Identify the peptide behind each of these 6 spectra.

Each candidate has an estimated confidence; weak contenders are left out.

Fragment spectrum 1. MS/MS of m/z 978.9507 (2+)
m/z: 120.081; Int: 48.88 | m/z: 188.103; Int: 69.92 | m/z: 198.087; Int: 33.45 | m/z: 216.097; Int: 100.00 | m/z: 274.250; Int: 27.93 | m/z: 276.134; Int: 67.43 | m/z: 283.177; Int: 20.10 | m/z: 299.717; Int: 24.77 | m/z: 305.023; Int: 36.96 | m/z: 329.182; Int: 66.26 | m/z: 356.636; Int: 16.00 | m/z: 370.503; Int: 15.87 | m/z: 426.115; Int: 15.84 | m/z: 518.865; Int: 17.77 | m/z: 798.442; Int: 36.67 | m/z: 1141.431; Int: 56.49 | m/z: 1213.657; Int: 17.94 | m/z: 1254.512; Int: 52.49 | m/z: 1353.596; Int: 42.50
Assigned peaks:
F immonium 120.081
a2 188.103
b2-H2O 198.087
b2 216.097
int(FQ) 276.134
b3 329.182
b7-H2O 798.442
y9 1141.431
y10 1254.512
y11 1353.596
Assignment: NTLFQVIEEMDEEMTK (prob. 0.90)
Matched intensity: 75%; Backbone bonds with an ion: 5 of 15; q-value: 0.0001; Precursor neutral mass: 1955.887 Da

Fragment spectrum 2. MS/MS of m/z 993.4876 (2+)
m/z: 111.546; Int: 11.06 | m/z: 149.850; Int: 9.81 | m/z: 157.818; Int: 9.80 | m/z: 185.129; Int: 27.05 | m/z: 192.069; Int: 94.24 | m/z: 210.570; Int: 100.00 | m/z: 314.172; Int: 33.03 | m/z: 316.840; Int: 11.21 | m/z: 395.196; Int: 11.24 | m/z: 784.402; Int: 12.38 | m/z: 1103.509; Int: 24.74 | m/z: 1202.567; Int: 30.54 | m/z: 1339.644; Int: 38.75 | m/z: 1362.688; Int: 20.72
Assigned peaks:
b2 185.129
b3 314.172
b7 784.402
y10 1103.509
y12 1339.644
Assignment: IAEVAYHVNQDTDNIGAR (prob. 0.90)
Matched intensity: 31%; Backbone bonds with an ion: 5 of 17; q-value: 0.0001; Precursor neutral mass: 1984.961 Da

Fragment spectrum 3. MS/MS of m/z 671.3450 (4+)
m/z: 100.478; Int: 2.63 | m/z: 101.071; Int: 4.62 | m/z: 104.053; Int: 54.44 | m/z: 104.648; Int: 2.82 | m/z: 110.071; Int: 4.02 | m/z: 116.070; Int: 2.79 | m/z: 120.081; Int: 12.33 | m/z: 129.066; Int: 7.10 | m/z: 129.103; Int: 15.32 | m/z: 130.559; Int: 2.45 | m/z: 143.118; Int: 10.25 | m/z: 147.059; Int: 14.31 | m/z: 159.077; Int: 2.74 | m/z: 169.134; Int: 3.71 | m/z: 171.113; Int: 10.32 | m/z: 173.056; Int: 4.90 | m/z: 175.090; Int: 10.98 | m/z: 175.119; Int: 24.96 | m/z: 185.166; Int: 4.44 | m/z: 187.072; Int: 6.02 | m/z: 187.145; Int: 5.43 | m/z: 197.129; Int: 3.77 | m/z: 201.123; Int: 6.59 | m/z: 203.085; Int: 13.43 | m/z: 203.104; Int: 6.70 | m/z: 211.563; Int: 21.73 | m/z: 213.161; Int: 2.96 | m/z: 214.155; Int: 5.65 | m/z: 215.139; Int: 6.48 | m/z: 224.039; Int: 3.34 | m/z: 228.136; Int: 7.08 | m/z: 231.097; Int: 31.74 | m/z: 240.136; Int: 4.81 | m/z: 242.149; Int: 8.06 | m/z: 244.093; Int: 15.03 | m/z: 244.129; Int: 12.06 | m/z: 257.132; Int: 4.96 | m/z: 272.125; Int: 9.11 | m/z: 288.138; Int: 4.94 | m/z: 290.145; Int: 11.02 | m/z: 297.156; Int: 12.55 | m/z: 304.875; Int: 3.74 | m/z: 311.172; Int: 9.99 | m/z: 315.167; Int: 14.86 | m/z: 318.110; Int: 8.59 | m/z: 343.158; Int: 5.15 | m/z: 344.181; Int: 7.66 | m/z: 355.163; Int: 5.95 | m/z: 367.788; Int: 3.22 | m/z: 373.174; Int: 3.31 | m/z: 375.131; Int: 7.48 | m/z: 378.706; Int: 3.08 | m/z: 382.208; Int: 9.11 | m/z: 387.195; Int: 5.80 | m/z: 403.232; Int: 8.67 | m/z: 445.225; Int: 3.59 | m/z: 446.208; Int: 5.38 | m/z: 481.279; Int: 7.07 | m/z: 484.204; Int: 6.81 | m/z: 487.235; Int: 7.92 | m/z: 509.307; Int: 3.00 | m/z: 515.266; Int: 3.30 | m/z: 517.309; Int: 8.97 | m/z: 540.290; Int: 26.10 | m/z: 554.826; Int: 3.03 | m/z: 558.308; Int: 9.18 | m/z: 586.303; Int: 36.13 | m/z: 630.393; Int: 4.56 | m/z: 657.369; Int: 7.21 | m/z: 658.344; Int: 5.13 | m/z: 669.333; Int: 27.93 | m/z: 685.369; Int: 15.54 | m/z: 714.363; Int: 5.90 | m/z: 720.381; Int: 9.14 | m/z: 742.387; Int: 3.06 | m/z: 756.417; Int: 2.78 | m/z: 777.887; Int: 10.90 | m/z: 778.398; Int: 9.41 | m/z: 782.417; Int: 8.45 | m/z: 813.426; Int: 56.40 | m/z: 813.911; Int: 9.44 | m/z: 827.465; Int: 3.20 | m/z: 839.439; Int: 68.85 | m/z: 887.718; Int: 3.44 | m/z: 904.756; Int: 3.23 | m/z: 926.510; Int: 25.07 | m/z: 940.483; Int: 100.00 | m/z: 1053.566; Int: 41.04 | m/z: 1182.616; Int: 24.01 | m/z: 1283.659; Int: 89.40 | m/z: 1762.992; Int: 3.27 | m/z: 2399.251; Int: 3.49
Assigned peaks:
a2 101.071
M immonium 104.053
H immonium 110.071
b2 129.066
int(VA-CO) 143.118
int(TG) 159.077
int(VA) 171.113
int(DG) 173.056
int(MA-CO) 175.090
y1 175.119
int(LV-CO) 185.166
int(AD) 187.072
int(IT-CO) 187.145
int(IT-H2O) 197.129
int(VT) 201.123
int(MA) 203.085
int(TE-CO) 203.104
int(LV) 213.161
int(IT) 215.139
int(VAG) 228.136
int(TE) 231.097
int(AGL) 242.149
int(ADG) 244.093
int(DGV) 272.125
int(C[+71.0371]L) 288.138
y2 290.145
int(MAD) 318.110
int(TEI) 344.181
int(DGVT) 373.174
int(MADG) 375.131
y3 403.232
b5 487.235
y4 540.290
a6 558.308
b6 586.303
y5 669.333
b7 685.369
y13 2+ 720.381
b8 756.417
y14 2+ 777.887
y6 782.417
b9 813.426
y7 839.439
b10 926.510
y8 940.483
y9 1053.566
y10 1182.616
y11 1283.659
Assignment: AGAC[+71.0371]LVVAGLMADGVTEITGLEHIDR (prob. 0.90)
Precursor neutral mass: 2681.351 Da

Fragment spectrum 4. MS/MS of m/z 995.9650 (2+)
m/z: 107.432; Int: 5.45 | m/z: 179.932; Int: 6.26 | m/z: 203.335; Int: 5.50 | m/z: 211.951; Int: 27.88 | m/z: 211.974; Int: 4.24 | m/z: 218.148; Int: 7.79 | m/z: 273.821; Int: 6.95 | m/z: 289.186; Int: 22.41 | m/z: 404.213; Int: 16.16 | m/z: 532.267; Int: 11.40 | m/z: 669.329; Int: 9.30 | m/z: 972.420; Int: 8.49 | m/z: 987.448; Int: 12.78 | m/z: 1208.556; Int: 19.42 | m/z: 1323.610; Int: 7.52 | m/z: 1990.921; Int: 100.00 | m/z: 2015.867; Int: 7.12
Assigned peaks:
y2 218.148
y3 289.186
y4 404.213
y5 532.267
y6 669.329
b8 972.420
parent-NH3 2+ 987.448
b10 1208.556
parent 1990.921
Assignment: EADIEREEHVNHQDAAK (prob. 0.90)
Matched intensity: 75%; Backbone bonds with an ion: 7 of 16; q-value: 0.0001; Precursor neutral mass: 1989.915 Da

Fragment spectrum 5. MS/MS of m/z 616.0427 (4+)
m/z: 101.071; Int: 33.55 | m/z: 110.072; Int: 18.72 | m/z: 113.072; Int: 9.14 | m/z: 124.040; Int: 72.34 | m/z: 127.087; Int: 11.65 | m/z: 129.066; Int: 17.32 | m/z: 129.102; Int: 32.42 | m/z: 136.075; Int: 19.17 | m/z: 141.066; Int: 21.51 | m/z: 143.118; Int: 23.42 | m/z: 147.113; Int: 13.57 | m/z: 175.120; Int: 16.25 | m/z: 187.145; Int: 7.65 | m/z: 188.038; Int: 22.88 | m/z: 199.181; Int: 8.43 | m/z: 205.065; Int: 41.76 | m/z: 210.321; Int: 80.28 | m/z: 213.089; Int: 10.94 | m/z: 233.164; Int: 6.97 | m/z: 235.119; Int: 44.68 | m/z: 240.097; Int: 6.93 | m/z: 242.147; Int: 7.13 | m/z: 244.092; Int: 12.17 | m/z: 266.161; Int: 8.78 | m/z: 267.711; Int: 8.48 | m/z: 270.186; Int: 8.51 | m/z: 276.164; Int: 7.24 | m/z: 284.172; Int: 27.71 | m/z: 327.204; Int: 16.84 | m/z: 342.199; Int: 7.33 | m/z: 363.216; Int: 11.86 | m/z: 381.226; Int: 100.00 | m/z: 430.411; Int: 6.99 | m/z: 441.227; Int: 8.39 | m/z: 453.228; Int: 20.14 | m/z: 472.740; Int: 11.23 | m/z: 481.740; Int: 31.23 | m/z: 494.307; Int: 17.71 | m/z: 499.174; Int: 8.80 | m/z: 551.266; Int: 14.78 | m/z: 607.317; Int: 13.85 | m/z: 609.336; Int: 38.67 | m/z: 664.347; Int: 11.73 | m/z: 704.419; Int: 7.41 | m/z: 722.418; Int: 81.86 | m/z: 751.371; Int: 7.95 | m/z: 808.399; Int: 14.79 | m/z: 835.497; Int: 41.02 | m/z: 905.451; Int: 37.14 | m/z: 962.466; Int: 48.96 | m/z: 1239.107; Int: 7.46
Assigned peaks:
Q immonium 101.071
H immonium 110.072
y1-H2O 129.102
Y immonium 136.075
b2-CH4SO 141.066
y1 147.113
b2 205.065
y2-H2O 266.161
y2 284.172
y3-H2O 363.216
y3 381.226
y4 494.307
y5 609.336
y6 722.418
y7 835.497
Assignment: GM(+15.99)M(+15.99)TTVHSYTNDQQILDLPHK (prob. 0.90)
Matched intensity: 44%; Backbone bonds with an ion: 8 of 20; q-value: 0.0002; Precursor neutral mass: 2460.142 Da

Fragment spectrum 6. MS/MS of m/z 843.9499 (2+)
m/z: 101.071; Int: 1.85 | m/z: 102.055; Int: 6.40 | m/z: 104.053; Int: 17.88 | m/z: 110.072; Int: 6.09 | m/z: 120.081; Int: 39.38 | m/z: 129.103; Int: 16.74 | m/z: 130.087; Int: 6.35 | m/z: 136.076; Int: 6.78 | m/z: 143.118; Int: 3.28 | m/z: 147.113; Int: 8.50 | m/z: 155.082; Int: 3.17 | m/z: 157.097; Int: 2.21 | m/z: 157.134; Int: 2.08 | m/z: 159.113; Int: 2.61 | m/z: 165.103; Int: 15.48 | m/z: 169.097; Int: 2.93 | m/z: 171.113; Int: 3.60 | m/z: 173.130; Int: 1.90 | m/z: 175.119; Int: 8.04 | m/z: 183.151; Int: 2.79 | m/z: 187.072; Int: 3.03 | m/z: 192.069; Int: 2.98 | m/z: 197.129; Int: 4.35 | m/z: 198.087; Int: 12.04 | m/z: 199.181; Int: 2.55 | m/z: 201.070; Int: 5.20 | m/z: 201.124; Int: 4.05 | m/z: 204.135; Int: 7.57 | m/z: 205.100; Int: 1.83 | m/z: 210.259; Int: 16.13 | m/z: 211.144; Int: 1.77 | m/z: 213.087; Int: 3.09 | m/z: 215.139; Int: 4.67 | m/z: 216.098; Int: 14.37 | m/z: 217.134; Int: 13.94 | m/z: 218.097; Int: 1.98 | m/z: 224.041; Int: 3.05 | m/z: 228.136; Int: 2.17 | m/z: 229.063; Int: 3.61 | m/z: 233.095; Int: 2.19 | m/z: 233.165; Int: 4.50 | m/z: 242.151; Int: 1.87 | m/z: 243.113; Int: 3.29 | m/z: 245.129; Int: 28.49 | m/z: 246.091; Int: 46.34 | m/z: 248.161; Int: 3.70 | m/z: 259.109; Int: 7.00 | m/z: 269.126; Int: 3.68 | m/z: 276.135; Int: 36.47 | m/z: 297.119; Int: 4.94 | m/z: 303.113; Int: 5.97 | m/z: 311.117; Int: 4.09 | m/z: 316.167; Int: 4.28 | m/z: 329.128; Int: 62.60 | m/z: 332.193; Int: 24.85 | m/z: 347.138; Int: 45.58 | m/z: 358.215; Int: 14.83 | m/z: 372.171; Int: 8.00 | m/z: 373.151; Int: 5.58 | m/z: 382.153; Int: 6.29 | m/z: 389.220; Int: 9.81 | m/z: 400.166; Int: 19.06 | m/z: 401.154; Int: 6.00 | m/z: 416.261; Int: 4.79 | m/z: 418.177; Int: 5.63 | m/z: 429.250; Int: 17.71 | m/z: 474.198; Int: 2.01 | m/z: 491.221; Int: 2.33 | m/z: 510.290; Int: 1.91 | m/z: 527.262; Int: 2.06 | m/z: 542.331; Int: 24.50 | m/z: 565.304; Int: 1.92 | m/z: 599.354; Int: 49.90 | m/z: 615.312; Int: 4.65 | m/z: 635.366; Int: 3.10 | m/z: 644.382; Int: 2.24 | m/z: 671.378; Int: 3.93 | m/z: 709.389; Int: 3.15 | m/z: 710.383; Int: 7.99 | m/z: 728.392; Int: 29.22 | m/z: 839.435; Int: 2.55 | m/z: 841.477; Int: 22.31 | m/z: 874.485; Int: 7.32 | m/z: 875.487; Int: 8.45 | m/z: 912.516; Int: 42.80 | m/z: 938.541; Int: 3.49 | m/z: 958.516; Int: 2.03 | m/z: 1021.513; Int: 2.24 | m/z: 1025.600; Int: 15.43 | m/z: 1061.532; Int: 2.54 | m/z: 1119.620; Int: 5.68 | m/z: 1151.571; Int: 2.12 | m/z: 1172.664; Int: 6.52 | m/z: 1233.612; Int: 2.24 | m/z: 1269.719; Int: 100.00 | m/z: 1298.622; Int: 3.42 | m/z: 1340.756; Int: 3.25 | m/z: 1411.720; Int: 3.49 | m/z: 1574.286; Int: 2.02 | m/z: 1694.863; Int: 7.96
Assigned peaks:
E immonium 102.055
M immonium 104.053
F immonium 120.081
y1-H2O 129.103
y1-NH3 130.087
int(IG-CO) 143.118
y1 147.113
int(GP) 155.082
int(AP) 169.097
int(IG) 171.113
int(PI-CO) 183.151
int(EG) 187.072
int(NT-H2O) 198.087
y2 204.135
int(PI) 211.144
int(NT) 216.098
int(PF-CO) 217.134
a2 218.097
b2-NH3 229.063
int(IGA) 242.151
int(PF) 245.129
b2 246.091
int(APF) 316.167
b3-H2O 329.128
y4 332.193
b3 347.138
int(PFI) 358.215
b4-H2O 400.166
b4-NH3 401.154
b4 418.177
int(APFI) 429.250
y6 542.331
y7 599.354
y13 2+ 635.366
int(PFIAIE) 671.378
y8-H2O 710.383
y8 728.392
y9 841.477
y10 912.516
y11 1025.600
y12 1172.664
y13 1269.719
y14 1340.756
Assignment: MNTAPFIAIEGPIGAGK (prob. 0.99)
Matched intensity: 73%; Backbone bonds with an ion: 13 of 16; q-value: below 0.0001; Precursor neutral mass: 1685.885 Da

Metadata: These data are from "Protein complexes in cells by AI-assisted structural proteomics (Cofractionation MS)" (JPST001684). The sample derives from Bacillus subtilis subsp. subtilis str. 168. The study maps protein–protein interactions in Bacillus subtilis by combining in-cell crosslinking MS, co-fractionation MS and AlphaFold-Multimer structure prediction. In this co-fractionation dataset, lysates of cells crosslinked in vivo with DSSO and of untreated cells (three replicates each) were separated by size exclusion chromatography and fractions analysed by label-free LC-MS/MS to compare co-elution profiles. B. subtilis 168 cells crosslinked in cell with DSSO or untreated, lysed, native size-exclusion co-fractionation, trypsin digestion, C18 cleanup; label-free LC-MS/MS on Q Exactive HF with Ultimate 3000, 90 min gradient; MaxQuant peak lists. Digestion was done with trypsin.